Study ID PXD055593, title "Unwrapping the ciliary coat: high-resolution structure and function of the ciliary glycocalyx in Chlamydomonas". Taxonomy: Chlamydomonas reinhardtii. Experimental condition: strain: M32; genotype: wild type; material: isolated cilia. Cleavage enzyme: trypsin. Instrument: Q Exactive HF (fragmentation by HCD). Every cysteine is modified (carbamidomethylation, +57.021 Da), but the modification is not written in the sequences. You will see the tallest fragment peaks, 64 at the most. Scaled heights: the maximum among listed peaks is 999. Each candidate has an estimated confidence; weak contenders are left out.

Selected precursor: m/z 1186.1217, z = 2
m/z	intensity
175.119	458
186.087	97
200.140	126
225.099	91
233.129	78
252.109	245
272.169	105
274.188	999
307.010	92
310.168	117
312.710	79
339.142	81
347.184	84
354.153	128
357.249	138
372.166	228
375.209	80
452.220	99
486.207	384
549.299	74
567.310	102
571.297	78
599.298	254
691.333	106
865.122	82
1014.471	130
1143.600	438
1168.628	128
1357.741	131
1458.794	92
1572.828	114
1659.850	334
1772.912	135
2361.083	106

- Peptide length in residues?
  Number of residues: 21.

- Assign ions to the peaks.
  175.119 [y1+ +R], 274.188 [y2+ +V], 691.333 [y6+], 1143.600 [y10+], 1357.741 [y12+ +LT], 1458.794 [y13+ +T], 1572.828 [y14+ +N], 1659.850 [y15+ +S], 1772.912 [y16+ +L], 372.166 [b3+ +FSH], 486.207 [b4+ +N], 599.298 [b5+ +L], 354.153 [b3-H2O+], 571.297 [a5+], 225.099 [int SH], 252.109 [int HN], 339.142 [int SHN], 567.310 [int PELIN]

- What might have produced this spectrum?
  FSHNLLSNTLTPELINSTDVR
How sure: confident

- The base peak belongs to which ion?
  The annotation at m/z 274.188 is y2+, which stands for the last 2 residues (VR), charge 1+.

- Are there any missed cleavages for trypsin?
  No, none.